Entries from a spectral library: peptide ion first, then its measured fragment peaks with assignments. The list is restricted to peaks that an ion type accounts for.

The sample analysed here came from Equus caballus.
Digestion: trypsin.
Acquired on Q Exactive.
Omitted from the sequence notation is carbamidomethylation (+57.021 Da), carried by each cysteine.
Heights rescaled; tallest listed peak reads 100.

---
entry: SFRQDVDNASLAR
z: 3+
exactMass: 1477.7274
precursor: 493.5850
ms2:
  112.087: 23  # Imm-R-NH3
  120.081: 55  # Imm-F
  157.109: 10  # y1-H2O+
  158.093: 28  # y1-NH3+
  175.119: 100  # y1+
  207.113: 44  # a2+
  229.130: 19  # y2-NH3+
  246.156: 23  # y2+
  317.651: 10  # b5++
  359.241: 27  # y3+
  391.210: 10  # b3+
  400.194: 16  # int RQD
  446.273: 64  # y4+
  517.310: 23  # y5+
  547.264: 8  # int FRQD
  631.353: 21  # y6+
  634.295: 68  # b5+
  729.354: 12  # y7-NH3+
  733.364: 9  # b6+
  746.382: 9  # y7+
  848.392: 24  # b7+
Match confidence: secure, 99%

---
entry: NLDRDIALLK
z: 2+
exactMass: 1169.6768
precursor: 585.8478
ms2:
  112.087: 5  # Imm-R-NH3
  129.103: 100  # y1-H2O+
  130.087: 72  # y1-NH3+
  147.113: 94  # y1+
  199.181: 9  # int LL-CO
  200.140: 24  # a2+
  227.175: 6  # int LL
  228.134: 19  # b2+
  242.187: 7  # y2-H2O+
  260.197: 41  # y2+
  499.263: 5  # b4+
  597.264: 6  # b5-NH3+
  614.290: 28  # b5+
  699.377: 5  # a6+
  710.349: 4  # b6-NH3+
  727.374: 19  # b6+
  770.416: 17  # a7+
  781.383: 5  # b7-NH3+
  798.411: 75  # b7+
  883.500: 55  # a8+
  894.465: 4  # b8-NH3+
  911.495: 69  # b8+
  943.554: 4  # y8+
  996.585: 26  # a9+
  1024.578: 17  # b9+
Match confidence: secure, 99%